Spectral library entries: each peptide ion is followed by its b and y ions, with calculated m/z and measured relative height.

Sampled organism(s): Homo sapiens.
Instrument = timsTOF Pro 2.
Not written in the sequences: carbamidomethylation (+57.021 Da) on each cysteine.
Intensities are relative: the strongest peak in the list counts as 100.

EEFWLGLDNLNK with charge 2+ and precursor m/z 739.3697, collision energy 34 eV
259.092 16 b2
261.156 7 y2
374.240 7 y3
406.161 41 b3
488.283 9 y4
592.240 29 b4
603.310 32 y5
705.324 33 b5
716.394 23 y6
762.346 4 b6
773.415 100 y7
875.430 8 b7
886.499 83 y8
990.457 5 b8
1072.579 27 y9
1104.500 6 b9
1217.584 4 b10
1219.647 8 y10
1331.627 6 b11

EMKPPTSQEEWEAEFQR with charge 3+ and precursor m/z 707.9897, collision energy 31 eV
303.178 40 y2
389.185 21 b3
390.188 21 y6²⁺
450.246 26 y3
483.227 22 y7²⁺
514.740 24 b9²⁺
547.749 17 y8²⁺
579.261 29 b10²⁺
579.289 26 y4
583.291 9 b5
650.326 100 y5
672.300 29 b11²⁺
676.299 24 y10²⁺
684.339 14 b6
719.815 33 y11²⁺
736.822 27 b12²⁺
770.339 20 y12²⁺
771.371 11 b7
772.340 18 b13²⁺
779.368 68 y6
836.862 31 b14²⁺
867.392 26 y14²⁺
899.429 7 b8
931.439 17 y15²⁺
965.448 18 y7
1028.472 27 b9
1094.490 11 y8
1157.514 15 b10
1223.533 3 y9
1343.594 6 b11

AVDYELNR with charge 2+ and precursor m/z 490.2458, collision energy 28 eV
286.140 9 b3
289.162 11 y2
402.246 18 y3
531.289 8 y4
578.246 10 b5
694.352 41 y5
809.379 100 y6
908.447 13 y7

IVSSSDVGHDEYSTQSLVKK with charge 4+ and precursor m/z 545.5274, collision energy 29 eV
213.160 100 b2
275.208 87 y2
300.192 37 b3
374.276 59 y3
402.253 39 y7²⁺
445.769 39 y8²⁺
487.360 21 y4
527.301 57 y9²⁺
574.392 26 y5
589.283 9 b6
649.335 81 y11²⁺
688.802 49 b13²⁺
702.451 42 y6
717.865 79 y12²⁺
745.373 46 b8
746.376 82 y13²⁺
795.910 55 y14²⁺
803.499 23 y7
853.423 86 y15²⁺
890.531 38 y8
896.939 71 y16²⁺
940.455 56 y17²⁺
983.971 60 y18²⁺
1053.594 16 y9
1126.501 56 b11
1182.636 43 y10
1297.663 18 y11
1491.744 45 y13

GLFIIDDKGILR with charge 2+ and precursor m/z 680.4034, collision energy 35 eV
318.181 67 b3
431.265 70 b4
458.309 36 y4
586.404 75 y5
659.376 22 b6
701.430 100 y6
774.403 29 b7
816.457 56 y7
902.498 19 b8
929.541 78 y8
1042.625 54 y9
1189.694 20 y10

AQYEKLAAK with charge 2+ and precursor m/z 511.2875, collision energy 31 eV
218.150 35 y2
289.187 18 y3
363.166 23 b3
402.271 42 y4
492.209 23 b4
530.366 13 y5
620.304 16 b5
659.409 76 y6
733.388 19 b6
804.425 21 b7
822.472 100 y7
875.462 17 b8
950.531 9 y8

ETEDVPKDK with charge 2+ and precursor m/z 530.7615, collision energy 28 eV
390.235 45 y3
475.167 27 b4
487.287 100 y4
586.356 51 y5
701.383 33 y6
830.425 51 y7
931.473 38 y8

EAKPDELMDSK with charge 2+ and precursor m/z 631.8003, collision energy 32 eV
234.145 13 y2
329.182 4 b3
349.172 8 y3
426.235 4 b4
480.212 16 y4
541.262 4 b5
593.296 14 y5
670.304 4 b6
722.339 10 y6
783.388 7 b7
837.366 7 y7
914.429 2 b8
934.419 100 y8
1029.456 7 b9
1062.514 4 y9
1116.488 7 b10
1133.551 1 y10

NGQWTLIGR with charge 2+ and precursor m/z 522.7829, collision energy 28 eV
300.130 13 b3
345.224 56 y3
458.309 68 y4
559.356 74 y5
587.257 74 b5
700.341 54 b6
745.436 100 y6
873.494 24 y7
930.516 48 y8